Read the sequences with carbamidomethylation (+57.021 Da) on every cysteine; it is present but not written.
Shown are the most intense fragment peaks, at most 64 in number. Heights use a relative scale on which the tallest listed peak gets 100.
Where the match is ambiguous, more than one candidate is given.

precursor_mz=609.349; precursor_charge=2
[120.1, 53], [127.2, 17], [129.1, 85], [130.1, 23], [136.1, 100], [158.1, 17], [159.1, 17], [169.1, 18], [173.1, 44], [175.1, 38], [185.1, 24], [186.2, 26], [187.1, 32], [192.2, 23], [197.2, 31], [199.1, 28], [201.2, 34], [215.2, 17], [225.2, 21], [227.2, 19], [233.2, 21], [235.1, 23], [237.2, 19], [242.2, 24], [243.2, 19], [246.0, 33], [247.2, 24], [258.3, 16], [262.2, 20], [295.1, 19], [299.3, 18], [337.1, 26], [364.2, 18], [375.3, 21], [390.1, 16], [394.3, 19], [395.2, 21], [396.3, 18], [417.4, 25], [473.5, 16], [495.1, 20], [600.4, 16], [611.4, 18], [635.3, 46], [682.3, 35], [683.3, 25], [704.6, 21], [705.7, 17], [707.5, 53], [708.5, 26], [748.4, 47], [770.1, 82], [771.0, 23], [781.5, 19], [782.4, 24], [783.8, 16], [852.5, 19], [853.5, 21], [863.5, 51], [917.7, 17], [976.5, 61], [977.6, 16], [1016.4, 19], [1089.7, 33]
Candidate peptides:
1. KLIDLPYEAR, probability 0.99
Modifications: none | Monoisotopic mass: 1216.6816 Da | Explained intensity: 29% | Observed mass: 1216.683 Da
Labelled peaks: y1 175.1 | y2 246.0 | y3 375.3 | y5 635.3 | y6 748.4 | y7 863.5 | y8 976.5 | y9 1089.7 | b2 242.2 | y1-NH3 158.1 | b2-NH3 225.2 | precursor-H2O++ 600.4 | Y immonium 136.1 | y8 isotope 977.6

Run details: The sample was prepared from Buchnera aphidicola str. APS (Acyrthosiphon pisum). Recorded for this sample: strain: APS (symbiont of Acyrthosiphon pisum); material: Buchnera cells isolated from pea aphids; host: Acyrthosiphon pisum line LSR1, 4th instar. Proteolysis was carried out with trypsin. Measurements were performed with Orbitrap Fusion as the instrument. Fragments were measured at unit resolution, so match them within 0.5 m/z.